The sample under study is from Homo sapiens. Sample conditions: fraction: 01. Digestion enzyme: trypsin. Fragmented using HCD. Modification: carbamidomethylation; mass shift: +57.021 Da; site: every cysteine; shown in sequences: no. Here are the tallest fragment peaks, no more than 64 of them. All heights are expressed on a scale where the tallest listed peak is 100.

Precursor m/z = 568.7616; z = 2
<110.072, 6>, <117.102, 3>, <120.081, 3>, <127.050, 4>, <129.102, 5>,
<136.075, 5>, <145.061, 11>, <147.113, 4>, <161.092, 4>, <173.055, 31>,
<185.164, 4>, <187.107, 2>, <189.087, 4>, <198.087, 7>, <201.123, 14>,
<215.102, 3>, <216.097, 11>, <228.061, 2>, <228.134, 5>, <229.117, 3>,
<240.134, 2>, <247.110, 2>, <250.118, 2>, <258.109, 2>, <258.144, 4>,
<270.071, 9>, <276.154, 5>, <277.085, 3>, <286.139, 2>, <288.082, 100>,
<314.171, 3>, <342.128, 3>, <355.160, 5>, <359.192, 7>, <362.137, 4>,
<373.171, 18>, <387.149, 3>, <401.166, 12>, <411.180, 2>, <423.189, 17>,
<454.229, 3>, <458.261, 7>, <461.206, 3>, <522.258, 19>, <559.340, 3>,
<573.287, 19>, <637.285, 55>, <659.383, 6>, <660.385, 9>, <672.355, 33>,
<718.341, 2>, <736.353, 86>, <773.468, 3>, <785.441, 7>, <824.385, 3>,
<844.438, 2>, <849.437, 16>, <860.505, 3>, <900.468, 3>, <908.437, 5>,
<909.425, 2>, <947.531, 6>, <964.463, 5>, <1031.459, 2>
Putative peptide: DGDIVDVM[+15.9949]EK
How sure: near certain
Monoisotopic mass: 1135.5067 Da; Precursor error: +1.7 ppm; Share of listed intensity explained: 80%; Cleavages seen: 8 of 9
Fragment ions: 147.113 (y1) | 276.154 (y2) | 423.189 (y3) | 522.258 (y4) | 637.285 (y5) | 736.353 (y6) | 849.437 (y7) | 964.463 (y8) | 173.055 (b2) | 288.082 (b3) | 401.166 (b4) | 129.102 (y1-H2O) | 258.144 (y2-H2O) | 359.192 (y3-CH4SO) | 458.261 (y4-CH4SO) | 573.287 (y5-CH4SO) | 672.355 (y6-CH4SO) | 718.341 (y6-H2O) | 785.441 (y7-CH4SO) | 900.468 (y8-CH4SO) | 270.071 (b3-H2O) | 145.061 (a2) | 373.171 (a4) | 187.107 (int. VD-CO) | 201.123 (int. DI-CO) | 215.102 (int. VD) | 229.117 (int. DI) | 247.110 (int. VM[+15.9949]) | 277.085 (int. M[+15.9949]E) | 286.139 (int. GDI) | 314.171 (int. VDV) | 362.137 (int. DVM[+15.9949]) | 461.206 (int. VDVM[+15.9949])